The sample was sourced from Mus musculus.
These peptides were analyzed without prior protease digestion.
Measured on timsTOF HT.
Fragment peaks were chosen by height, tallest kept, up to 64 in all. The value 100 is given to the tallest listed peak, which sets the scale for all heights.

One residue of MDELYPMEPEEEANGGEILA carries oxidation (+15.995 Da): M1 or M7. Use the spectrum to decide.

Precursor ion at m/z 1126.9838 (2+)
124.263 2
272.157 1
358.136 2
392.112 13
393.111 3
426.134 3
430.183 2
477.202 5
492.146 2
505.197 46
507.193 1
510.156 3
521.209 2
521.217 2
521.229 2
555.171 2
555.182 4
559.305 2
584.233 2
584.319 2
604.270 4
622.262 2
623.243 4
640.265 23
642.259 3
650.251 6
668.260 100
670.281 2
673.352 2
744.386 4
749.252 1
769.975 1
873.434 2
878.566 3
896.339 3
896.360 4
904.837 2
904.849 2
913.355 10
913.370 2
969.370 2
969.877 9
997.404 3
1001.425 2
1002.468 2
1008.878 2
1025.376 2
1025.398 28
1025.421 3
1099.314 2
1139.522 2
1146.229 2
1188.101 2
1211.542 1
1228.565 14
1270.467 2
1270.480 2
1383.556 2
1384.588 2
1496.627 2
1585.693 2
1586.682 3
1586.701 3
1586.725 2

It is on M1, making the peptide M[Oxidation]DELYPMEPEEEANGGEILA. Compatible with b3 at 392.112, b4 at 505.197 and b5 at 668.260: M1. Not compatible: M7.

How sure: 0.99
Assigned peaks:
- internal NGGE, 358.136
- b3, 392.112
- a4, 477.202
- b4, 505.197
- internal YPME, 521.209
- y6, 559.305
- a5, 640.265
- b5-H2O, 650.251
- b5, 668.260
- y7, 673.352
- y8, 744.386
- y9, 873.434
- b7, 896.360
- a8, 997.404
- y10, 1002.468
- b8, 1025.398
- y12-NH3, 1211.542
- y12, 1228.565
- y15, 1585.693
- y15 iso1, 1586.701